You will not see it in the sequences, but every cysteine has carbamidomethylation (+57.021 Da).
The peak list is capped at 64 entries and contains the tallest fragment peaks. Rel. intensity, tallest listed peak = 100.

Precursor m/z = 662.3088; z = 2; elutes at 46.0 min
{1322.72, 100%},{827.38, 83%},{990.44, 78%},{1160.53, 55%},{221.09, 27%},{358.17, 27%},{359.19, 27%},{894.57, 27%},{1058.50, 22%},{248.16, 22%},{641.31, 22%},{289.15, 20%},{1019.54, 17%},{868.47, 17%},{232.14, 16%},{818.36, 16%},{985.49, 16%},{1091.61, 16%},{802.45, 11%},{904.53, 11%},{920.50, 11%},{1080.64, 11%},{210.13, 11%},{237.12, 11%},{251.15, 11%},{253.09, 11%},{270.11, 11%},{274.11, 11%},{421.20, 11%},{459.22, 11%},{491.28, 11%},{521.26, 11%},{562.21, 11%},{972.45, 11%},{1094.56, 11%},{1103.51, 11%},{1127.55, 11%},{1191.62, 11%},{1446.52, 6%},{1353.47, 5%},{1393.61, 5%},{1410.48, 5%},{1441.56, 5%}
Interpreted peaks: y(2) +TK 248.16, y(5) +TYE 641.31, y(7) +DA 827.38, y(8) +Y 990.44, y(9) +L 1103.51, y(10) +G 1160.53, b(2) +YG 221.09, y(3)-H2O 359.19
Putative peptide: YGLYDATYETK (confidence 0.99)
Modifications: none
Molecular formula: C61H86N12O21
Precursor error: -0.0 ppm
Bond coverage: 6 of 10
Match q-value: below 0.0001
Residues whose order the peaks leave open: D5-A6, T7-E9, T10-K11

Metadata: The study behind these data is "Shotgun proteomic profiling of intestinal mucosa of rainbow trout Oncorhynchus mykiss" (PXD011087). Sample from Oncorhynchus mykiss. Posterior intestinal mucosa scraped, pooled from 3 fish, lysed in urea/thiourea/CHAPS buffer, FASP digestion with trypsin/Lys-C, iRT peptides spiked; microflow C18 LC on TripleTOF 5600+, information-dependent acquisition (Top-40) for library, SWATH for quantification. Sample conditions: material: posterior intestinal mucosa; treatment: mock exposure (sterile tryptic soya broth); time: 3 days post exposure; extract: FASP tryptic digest. Enzyme: trypsin. The measurements were made on TripleTOF 5600.